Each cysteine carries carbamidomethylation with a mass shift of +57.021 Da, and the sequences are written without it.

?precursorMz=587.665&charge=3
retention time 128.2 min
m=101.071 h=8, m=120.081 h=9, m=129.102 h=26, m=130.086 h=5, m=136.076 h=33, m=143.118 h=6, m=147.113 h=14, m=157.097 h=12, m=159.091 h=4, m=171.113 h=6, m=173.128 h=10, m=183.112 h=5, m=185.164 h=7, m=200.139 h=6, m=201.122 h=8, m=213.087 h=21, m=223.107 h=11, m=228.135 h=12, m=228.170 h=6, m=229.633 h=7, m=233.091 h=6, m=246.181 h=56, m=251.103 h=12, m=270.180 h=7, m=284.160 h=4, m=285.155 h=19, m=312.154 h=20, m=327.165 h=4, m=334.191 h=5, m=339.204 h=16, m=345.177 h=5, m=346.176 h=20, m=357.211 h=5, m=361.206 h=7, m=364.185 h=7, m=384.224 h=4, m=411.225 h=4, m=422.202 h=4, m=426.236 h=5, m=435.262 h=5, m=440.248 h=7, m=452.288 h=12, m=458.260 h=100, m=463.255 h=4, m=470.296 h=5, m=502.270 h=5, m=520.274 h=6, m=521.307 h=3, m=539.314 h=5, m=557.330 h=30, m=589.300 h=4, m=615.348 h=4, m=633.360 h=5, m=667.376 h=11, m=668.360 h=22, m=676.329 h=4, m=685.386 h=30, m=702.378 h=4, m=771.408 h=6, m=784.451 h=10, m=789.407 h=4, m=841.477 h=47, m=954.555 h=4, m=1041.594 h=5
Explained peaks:
| m/z | ion |
|---|---|
| 147.11 | y1 |
| 246.18 | y2 |
| 361.21 | y3 |
| 458.26 | y4 |
| 229.63 | y4^2 |
| 557.33 | y5 |
| 685.39 | y6 |
| 784.45 | y7 |
| 841.48 | y8 |
| 954.56 | y9 |
| 1041.59 | y10 |
| 521.31 | y10^2 |
| 251.10 | b2 |
| 364.19 | b3 |
| 463.26 | b4 |
| 520.27 | b5 |
| 633.36 | b6 |
| 129.10 | y1-H2O |
| 130.09 | y1-NH3 |
| 228.17 | y2-H2O |
| 440.25 | y4-H2O |
| 539.31 | y5-H2O |
| 667.38 | y6-H2O |
| 668.36 | y6-NH3 |
| 334.19 | y6-H2O^2 |
| 384.22 | y7-NH3^2 |
| 233.09 | b2-H2O |
| 346.18 | b3-H2O |
| 502.27 | b5-H2O |
| 615.35 | b6-H2O |
| 702.38 | b7-H2O |
| 789.41 | b8-H2O |
| 223.11 | a2 |
| 435.26 | a4 |
| 143.12 | internal GL-CO |
| 157.10 | internal VG |
| 171.11 | internal GL |
| 173.13 | internal SI-CO |
| 183.11 | internal SI-H2O |
| 200.14 | internal VQ-CO |
| 201.12 | internal SI |
| 213.09 | internal PD |
| 228.14 | internal VQ |
| 270.18 | internal IVG |
| 285.16 | internal GVQ |
| 312.15 | internal VPD |
| 345.18 | internal GLSS |
| 357.21 | internal SIVG |
| 411.23 | internal VPDV |
| 101.07 | immonium Q |
| 136.08 | immonium Y |
Best candidate: YSIVGLSSLGVQVPDVK
Certainty: firm
Molecular formula: C80H133N19O25
Monoisotopic mass: 1759.9720 Da
Matched intensity: 89%
From protein: Dolichyl-diphosphooligosaccharide--protein glycosyltransferase subunit 2 (Rpn2, Q9DBG6)
Residues: 53-69

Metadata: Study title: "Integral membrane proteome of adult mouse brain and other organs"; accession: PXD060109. In terms of species, the sample is from Mus musculus. Sample details: genotype: wild type; material: spleen; extract: integral membrane fraction (carbonate-extracted); time: adult. Protease for the digest: trypsin.